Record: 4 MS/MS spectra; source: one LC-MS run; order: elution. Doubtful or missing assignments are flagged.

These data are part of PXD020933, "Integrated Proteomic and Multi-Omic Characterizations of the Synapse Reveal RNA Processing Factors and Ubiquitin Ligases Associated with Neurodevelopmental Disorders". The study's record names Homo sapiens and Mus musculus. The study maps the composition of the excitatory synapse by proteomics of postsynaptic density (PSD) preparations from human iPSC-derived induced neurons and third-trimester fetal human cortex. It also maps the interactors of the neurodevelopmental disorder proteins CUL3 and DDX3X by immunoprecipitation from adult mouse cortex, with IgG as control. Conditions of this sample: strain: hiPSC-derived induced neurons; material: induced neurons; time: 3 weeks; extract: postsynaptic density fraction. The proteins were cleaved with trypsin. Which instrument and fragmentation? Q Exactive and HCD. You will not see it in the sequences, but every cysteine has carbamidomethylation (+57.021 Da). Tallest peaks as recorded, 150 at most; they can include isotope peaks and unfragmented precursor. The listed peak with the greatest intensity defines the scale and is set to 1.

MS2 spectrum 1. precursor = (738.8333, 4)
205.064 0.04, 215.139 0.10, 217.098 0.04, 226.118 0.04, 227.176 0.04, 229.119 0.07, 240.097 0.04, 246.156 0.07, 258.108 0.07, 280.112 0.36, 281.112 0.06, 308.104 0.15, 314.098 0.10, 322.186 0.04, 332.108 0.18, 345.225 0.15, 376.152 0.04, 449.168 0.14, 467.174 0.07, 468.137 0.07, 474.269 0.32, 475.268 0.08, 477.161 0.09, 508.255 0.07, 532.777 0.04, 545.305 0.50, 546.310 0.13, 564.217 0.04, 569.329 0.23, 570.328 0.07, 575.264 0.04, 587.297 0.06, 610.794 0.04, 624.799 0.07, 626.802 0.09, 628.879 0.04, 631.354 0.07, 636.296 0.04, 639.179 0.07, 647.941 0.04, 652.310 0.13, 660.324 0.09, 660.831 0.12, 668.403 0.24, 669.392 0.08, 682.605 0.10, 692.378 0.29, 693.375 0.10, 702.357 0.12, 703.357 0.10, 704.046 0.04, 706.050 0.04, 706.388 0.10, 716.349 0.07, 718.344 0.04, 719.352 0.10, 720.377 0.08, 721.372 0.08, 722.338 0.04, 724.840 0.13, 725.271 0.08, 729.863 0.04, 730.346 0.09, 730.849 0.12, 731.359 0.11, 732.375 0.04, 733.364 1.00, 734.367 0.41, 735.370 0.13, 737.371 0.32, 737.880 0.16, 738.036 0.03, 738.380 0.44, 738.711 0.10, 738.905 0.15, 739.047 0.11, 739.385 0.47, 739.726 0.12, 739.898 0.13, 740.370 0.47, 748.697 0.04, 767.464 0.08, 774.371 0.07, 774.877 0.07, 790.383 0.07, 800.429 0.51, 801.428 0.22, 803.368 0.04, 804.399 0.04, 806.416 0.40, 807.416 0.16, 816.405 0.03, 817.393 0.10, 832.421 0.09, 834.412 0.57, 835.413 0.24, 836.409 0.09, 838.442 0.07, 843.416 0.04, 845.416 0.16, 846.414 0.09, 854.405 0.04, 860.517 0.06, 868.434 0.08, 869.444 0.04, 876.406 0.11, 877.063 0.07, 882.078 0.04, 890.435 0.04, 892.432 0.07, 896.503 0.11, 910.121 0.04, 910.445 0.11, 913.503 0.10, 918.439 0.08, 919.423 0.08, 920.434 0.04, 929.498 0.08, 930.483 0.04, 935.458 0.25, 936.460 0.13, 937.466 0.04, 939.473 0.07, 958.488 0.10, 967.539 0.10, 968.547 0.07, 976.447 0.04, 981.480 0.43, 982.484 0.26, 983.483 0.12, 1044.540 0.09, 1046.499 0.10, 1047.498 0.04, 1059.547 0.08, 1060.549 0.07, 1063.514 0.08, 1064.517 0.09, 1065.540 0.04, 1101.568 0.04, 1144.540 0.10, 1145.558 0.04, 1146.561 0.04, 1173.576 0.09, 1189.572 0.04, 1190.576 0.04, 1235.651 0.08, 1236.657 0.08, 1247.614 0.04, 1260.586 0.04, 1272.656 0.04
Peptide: CFCM[+15.9949]TDDKVDKTLEQQENFAEVAR via the M+2 peak [75%] or CFCM[+15.9949]TDDKVDKTLEQ[+0.9840]QENFAEVAR via the M+1 peak [10%]
What each peak is for the leading candidate: 246.16 y2 | 280.11 a2 | 281.11 a2 M+1 | 308.10 b2 | 314.10 internal TDD-H2O | 332.11 internal TDD | 345.23 y3 | 468.14 b3 | 474.27 y4 | 475.27 y4 M+1 | 545.31 y5 | 546.31 y5 M+1 | 692.38 y6 | 693.38 y6 M+1 | 806.42 y7 | 807.42 y7 M+1 | 918.44 y8-NH3 | 935.46 y8 | 936.46 y8 M+1 | 937.47 y8 M+2 | 1046.50 y9-NH3 | 1047.50 y9-NH3 M+1 | 1063.51 y9 | 1064.52 y9 M+1

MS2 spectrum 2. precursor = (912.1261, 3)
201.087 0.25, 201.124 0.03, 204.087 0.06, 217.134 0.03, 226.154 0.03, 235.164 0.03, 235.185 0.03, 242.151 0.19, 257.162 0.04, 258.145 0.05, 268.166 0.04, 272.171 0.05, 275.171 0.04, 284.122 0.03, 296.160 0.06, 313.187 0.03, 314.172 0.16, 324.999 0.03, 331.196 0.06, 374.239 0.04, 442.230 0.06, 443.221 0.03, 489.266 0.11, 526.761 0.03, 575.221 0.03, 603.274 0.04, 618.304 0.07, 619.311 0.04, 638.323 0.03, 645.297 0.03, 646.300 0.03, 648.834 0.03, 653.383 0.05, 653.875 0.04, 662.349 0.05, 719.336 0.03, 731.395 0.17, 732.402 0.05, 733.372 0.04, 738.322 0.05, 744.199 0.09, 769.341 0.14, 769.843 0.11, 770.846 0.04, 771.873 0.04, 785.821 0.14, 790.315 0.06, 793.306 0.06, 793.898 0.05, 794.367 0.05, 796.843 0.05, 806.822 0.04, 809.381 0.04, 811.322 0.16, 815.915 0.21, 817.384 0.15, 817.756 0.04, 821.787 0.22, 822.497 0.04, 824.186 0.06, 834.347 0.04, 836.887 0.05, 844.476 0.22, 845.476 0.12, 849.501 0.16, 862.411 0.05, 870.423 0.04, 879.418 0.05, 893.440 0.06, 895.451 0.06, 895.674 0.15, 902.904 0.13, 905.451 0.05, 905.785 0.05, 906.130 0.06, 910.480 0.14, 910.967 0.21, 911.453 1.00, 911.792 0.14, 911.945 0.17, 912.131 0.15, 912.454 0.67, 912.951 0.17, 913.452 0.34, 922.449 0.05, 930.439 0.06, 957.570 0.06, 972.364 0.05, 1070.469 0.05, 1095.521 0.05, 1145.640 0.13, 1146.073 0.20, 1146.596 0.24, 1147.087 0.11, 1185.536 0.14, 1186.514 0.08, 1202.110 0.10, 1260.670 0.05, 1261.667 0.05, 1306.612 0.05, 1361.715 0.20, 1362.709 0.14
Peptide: EAIQPKDDKNTMTDSTILLEDVQK via the M+2 peak [98%]
Calculated monoisotopic mass: 2731.3586 Da
Residues whose order the peaks leave open: E1-A2, P5-M12, S15-T16, Q23-K24
What each peak is: 201.09 b2 | 257.16 y2-H2O | 258.15 y2-NH3 | 275.17 y2 | 296.16 b3-H2O | 313.19 internal AIQ | 314.17 b3 | 374.24 y3 | 442.23 b4 | 489.27 y4 | 618.30 y5 | 619.31 y5 M+1 | 731.40 y6 | 732.40 y6 M+1 | 794.37 b14 2+ | 844.48 y7 | 845.48 y7 M+1 | 879.42 b8-H2O | 905.45 precursor-H2O 3+ | 905.79 precursor-H2O 3+ M+1 | 911.45 precursor 3+ | 911.79 precursor 3+ M+1 | 912.13 precursor 3+ M+2 | 957.57 y8 | 1145.64 y10 | 1146.07 y20 2+ | 1260.67 y11 | 1261.67 y11 M+1 | 1361.72 y12 | 1362.71 y12 M+1

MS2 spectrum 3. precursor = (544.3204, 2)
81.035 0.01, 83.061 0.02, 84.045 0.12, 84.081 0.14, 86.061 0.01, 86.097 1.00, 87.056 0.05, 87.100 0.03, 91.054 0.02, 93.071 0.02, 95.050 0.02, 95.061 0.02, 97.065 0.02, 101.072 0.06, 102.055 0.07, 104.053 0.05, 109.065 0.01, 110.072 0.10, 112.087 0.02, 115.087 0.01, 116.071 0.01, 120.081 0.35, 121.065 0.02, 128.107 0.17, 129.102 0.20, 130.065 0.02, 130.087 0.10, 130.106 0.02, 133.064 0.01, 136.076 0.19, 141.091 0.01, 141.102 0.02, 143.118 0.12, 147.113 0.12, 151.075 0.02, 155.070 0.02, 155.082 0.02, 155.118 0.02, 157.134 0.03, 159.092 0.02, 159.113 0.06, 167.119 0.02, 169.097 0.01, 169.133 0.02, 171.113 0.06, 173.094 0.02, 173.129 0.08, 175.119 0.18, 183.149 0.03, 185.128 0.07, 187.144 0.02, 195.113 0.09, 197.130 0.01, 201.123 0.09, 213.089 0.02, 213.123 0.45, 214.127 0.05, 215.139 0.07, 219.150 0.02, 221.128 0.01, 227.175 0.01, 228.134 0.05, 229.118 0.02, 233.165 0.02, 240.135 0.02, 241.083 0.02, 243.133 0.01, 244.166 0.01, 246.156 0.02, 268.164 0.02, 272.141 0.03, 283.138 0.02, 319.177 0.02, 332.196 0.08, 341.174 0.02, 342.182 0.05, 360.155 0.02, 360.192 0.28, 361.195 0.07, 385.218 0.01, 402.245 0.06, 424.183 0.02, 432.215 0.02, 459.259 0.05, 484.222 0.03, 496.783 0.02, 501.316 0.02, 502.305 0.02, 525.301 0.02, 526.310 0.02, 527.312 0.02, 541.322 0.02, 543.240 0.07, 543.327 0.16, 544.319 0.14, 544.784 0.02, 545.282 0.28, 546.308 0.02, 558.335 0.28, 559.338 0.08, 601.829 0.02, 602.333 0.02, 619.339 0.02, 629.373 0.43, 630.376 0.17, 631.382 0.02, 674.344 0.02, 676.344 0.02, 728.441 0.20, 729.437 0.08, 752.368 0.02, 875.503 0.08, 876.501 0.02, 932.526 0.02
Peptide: [+42.0106]-LGFVAGVINR [85%]
Calculated monoisotopic mass: 1086.6186 Da
Residues whose order the peaks leave open: I8-N9
What each peak is: 86.10 Imm-L/I | 87.06 Imm-N | 87.10 Imm-L/I M+1 | 112.09 Imm-R-NH3 | 120.08 Imm-F | 128.11 a1 | 143.12 internal VA-CO | 171.11 internal VA | 175.12 y1 | 185.13 a2 | 195.11 b2-H2O | 213.12 b2 | 214.13 b2 M+1 | 228.13 internal IN | 332.20 a3 | 342.18 b3-H2O | 360.19 b3 | 361.20 b3 M+1 | 385.22 y3-NH3 | 402.25 y3 | 459.26 b4 | 501.32 y4 | 544.32 precursor 2+ | 558.34 y5 | 559.34 y5 M+1 | 629.37 y6 | 630.38 y6 M+1 | 631.38 y6 M+2 | 728.44 y7 | 875.50 y8 | 876.50 y8 M+1 | 932.53 y9

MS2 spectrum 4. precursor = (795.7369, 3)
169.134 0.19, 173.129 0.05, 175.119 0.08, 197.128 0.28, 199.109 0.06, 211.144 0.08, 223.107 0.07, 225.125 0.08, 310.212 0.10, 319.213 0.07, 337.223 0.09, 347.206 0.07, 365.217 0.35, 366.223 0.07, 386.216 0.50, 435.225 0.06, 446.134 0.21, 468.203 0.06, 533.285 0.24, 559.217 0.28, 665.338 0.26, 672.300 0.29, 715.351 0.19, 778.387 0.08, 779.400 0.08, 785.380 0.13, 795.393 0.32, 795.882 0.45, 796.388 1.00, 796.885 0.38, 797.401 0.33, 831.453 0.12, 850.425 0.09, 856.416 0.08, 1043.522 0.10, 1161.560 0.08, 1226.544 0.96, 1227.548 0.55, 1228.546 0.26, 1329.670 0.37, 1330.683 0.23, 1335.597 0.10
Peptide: [+42.0106]-ENCLILAVTPANTDLANSDALK [40%]
What each peak is: 446.13 b3 | 533.29 y5 | 559.22 b4 | 665.34 y13 2+ | 672.30 b5 | 785.38 b6 | 831.45 y8 | 856.42 b7 | 1161.56 y11 | 1329.67 y13 | 1330.68 y13 M+1